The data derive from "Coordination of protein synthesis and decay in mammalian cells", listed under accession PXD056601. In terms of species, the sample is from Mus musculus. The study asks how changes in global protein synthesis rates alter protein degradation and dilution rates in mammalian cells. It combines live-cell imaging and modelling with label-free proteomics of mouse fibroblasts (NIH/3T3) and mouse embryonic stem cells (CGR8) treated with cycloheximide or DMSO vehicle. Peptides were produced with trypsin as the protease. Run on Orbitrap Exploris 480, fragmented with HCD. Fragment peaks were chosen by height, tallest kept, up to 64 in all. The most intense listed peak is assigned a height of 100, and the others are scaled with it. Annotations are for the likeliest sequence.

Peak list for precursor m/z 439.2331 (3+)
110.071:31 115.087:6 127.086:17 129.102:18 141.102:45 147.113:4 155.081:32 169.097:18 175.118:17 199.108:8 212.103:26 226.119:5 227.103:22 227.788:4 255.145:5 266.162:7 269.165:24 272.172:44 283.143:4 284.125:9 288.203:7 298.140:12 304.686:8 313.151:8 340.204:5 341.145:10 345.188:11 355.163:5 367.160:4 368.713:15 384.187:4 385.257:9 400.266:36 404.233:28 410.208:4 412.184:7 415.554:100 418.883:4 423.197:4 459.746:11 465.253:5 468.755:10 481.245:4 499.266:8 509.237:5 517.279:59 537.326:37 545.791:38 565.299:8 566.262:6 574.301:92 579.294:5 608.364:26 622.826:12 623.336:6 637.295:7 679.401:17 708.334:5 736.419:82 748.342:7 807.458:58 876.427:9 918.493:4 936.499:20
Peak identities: 175.118 (y1), 272.172 (y2), 400.266 (y3), 537.326 (y4), 269.165 (y4++), 608.364 (y5), 304.686 (y5++), 679.401 (y6), 340.204 (y6++), 736.419 (y7), 368.713 (y7++), 807.458 (y8), 404.233 (y8++), 936.499 (y9), 468.755 (y9++), 517.279 (y10++), 545.791 (y11++), 574.301 (y12++), 622.826 (y13++), 415.554 (y13+++), 169.097 (b2), 226.119 (b3), 283.143 (b4), 509.237 (b6), 637.295 (b8), 708.334 (b9), 255.145 (y2-NH3), 918.493 (y9-H2O), 459.746 (y9-H2O++), 565.299 (y12-H2O++), 141.102 (a2), 127.086 (internal PG-CO), 155.081 (internal PG), 199.108 (internal PE-CO), 212.103 (internal PGG), 227.103 (internal PE), 266.162 (internal HK), 284.125 (internal GPE), 298.140 (internal PEA), 341.145 (internal GGPE), 355.163 (internal GPEA), 110.071 (imm H)
Shortlist: {"APGGPEAGAAHKPR": "secure"}
Mods: none | Monoisotopic mass: 1314.6793 Da | Error: -1.4 ppm | Explained intensity: 88% | Backbone bonds with an ion: 13 of 13 | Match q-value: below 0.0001 | Measured neutral mass: 1314.677 Da | Order taken from the database: none